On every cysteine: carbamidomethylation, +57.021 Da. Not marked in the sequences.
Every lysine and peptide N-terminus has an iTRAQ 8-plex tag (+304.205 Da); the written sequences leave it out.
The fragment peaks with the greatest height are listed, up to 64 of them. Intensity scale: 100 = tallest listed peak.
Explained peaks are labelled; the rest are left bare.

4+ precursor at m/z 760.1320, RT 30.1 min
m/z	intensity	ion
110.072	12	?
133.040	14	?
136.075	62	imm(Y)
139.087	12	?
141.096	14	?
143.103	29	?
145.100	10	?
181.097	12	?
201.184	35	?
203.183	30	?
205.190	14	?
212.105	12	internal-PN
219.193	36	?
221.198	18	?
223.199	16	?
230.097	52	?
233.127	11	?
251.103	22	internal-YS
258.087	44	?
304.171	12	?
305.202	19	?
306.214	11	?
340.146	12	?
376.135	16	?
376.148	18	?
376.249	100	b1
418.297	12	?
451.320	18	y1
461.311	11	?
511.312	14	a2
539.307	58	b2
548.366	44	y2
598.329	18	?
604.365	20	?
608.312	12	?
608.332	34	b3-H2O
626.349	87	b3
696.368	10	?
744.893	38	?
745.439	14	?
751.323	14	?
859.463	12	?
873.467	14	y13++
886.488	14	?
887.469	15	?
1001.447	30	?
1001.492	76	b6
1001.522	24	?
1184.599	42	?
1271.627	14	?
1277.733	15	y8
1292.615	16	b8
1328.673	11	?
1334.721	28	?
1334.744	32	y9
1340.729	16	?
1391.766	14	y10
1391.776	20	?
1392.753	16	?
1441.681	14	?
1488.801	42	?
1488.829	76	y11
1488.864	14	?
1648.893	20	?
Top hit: AYSPYDYQPCPGGPNQSFRPK [99%]
Mods: only the fixed ones; Formula: C123[13C]14H201N35[15N]2O39S; Calculated monoisotopic mass: 3036.5013 Da; Mass error: -0.8 ppm; Bonds covered: 11 of 20; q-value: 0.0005; Residues the ladder does not order: P4-D6, Y7-Q8, P9-C10, P14-R19

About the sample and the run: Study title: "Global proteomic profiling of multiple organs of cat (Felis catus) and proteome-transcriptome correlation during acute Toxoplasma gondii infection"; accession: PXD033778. Origin (species): Felis catus. The sample: time: 7 days post-infection. The peptides come from proteins digested with trypsin. Acquisition instrument: TripleTOF 5600.